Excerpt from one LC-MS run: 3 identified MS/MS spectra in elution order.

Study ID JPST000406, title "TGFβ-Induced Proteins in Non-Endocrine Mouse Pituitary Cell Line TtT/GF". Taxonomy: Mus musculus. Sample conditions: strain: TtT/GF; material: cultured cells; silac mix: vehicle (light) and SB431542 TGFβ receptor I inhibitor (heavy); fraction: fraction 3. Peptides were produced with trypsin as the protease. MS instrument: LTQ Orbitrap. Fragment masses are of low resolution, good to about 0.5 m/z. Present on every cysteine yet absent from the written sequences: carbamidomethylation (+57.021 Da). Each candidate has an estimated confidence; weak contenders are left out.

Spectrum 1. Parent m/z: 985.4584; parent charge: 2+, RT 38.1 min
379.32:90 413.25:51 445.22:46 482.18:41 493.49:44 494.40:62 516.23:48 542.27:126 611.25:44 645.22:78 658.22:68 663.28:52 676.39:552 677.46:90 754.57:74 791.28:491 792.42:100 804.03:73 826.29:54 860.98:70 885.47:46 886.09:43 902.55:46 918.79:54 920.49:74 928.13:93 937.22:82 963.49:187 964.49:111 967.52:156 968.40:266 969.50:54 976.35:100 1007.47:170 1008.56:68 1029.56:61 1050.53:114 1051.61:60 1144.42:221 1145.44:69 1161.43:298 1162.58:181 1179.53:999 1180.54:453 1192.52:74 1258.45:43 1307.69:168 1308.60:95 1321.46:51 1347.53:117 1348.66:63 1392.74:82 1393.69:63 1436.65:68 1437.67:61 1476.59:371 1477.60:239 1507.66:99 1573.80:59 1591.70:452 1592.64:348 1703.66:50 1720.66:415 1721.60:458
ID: SLYVAEYHSEPAEDEK(+6.02)P
P(correct): 99%
Ion assignments: 379.32 [y3]; 494.40 [y4]; 791.28 [y7]; 920.49 [y8]; 1007.47 [y9]; 1144.42 [y10]; 1307.69 [y11]; 1436.65 [y12]; 1507.66 [y13]; 754.57 [y13^2]; 804.03 [y14^2]; 885.47 [y15^2]; 663.28 [b6]; 826.29 [b7]; 963.49 [b8]; 1050.53 [b9]; 1179.53 [b10]; 1347.53 [b12]; 1476.59 [b13]; 1591.70 [b14]; 1720.66 [b15]; 928.13 [b16^2]; 676.39 [y6-H2O]; 902.55 [y8-H2O]; 445.22 [b4-H2O]; 516.23 [b5-H2O]; 645.22 [b6-H2O]; 1161.43 [b10-H2O]; 1258.45 [b11-H2O]; 1573.80 [b14-H2O]; 976.35 [p-H2O^2]; 677.46 [y6-H2O+i]; 792.42 [y7+i]; 964.49 [b8+i]; 1008.56 [y9+i]; 1051.61 [b9+i]; 1145.44 [y10+i]; 1162.58 [b10-H2O+i]; 1180.54 [b10+i]; 1308.60 [y11+i]; 1348.66 [b12+i]; 1437.67 [y12+i]; 1477.60 [b13+i]; 1592.64 [b14+i]; 1721.60 [b15+i]

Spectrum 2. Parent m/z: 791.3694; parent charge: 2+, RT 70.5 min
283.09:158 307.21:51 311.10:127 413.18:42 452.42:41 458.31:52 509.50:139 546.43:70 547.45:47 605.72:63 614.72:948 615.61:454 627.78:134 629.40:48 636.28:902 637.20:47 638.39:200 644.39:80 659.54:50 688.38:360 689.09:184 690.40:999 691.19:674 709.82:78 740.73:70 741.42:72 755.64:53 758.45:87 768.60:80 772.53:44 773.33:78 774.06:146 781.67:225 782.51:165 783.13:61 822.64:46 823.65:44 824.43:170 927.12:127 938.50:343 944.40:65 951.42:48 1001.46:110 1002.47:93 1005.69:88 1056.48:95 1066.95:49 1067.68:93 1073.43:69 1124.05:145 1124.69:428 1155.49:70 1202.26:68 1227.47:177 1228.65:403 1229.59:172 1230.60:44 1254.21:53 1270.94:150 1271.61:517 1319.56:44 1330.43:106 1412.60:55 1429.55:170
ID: YFFGENWEEQVK(+6.02)
P(correct): 99%
Ion assignments: 509.50 [y4]; 638.39 [y5]; 824.43 [y6]; 938.50 [y7]; 1067.68 [y8]; 1124.69 [y9]; 1271.61 [y10]; 636.28 [y10^2]; 709.82 [y11^2]; 311.10 [b2]; 458.31 [b3]; 644.39 [b5]; 758.45 [b6]; 944.40 [b7]; 1073.43 [b8]; 1330.43 [b10]; 1429.55 [b11]; 741.42 [b6-NH3]; 1056.48 [b8-NH3]; 1412.60 [b11-NH3]; 283.09 [a2]

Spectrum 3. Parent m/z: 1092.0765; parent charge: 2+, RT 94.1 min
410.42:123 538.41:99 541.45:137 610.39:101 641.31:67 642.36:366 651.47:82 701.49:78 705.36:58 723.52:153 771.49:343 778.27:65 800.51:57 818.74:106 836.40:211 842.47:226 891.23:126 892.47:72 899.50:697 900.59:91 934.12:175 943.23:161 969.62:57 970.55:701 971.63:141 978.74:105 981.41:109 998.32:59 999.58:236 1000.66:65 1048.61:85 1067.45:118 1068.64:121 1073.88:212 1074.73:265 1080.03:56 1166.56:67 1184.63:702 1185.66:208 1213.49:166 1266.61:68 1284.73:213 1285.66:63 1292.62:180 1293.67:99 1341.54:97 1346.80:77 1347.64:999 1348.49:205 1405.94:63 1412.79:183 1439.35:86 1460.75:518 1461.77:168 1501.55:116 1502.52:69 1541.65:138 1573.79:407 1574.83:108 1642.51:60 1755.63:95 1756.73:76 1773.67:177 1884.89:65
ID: IGQPTLLLYVDAGAETMTQR(+6.02)
P(correct): 99%
Ion assignments: 541.45 [y4]; 642.36 [y5]; 771.49 [y6]; 842.47 [y7]; 899.50 [y8]; 970.55 [y9]; 1184.63 [y11]; 1347.64 [y12]; 1460.75 [y13]; 1573.79 [y14]; 1884.89 [y17]; 943.23 [y17^2]; 610.39 [b6]; 723.52 [b7]; 836.40 [b8]; 999.58 [b9]; 1284.73 [b12]; 1412.79 [b14]; 1067.45 [y10-H2O]; 1166.56 [y11-H2O]; 934.12 [y17-H2O^2]; 705.36 [b7-H2O]; 1266.61 [b12-H2O]; 900.59 [y8+i]; 1000.66 [b9+i]; 1185.66 [y11+i]; 1285.66 [b12+i]; 1348.49 [y12+i]; 1461.77 [y13+i]; 1574.83 [y14+i]